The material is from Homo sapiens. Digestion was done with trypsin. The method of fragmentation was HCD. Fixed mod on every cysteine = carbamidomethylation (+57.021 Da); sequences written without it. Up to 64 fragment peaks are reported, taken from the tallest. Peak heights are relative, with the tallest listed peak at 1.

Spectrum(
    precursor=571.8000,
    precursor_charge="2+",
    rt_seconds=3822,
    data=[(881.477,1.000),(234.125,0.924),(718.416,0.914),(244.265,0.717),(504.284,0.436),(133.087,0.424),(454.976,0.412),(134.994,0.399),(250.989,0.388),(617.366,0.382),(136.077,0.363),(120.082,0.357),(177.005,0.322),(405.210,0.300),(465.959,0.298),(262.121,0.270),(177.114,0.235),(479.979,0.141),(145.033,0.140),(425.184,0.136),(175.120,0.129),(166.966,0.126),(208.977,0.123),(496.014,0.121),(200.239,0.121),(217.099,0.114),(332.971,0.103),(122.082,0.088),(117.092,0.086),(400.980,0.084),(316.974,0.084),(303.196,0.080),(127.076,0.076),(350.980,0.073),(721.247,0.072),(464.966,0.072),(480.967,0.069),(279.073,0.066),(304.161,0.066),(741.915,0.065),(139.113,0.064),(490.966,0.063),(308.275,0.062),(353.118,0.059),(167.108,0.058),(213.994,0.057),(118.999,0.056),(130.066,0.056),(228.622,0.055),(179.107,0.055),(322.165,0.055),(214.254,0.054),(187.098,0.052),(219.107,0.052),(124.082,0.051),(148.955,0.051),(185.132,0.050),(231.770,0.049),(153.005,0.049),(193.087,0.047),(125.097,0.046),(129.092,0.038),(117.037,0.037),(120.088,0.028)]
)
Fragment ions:
mz,ion
120.082,imm F
136.077,imm Y
175.120,y1
234.125,a2
262.121,b2
304.161,y2
405.210,y3
425.184,b3
504.284,y4
617.366,y5
718.416,y6
881.477,y7
Likeliest peptide: NFYTLVTER
Assignment confidence: 70%
Alternative assignments: NFYTLVTQ(+0.98)R, 20%
More than one peptide fits the precursor and some of the fragments.
Neutral mass: 1141.585 Da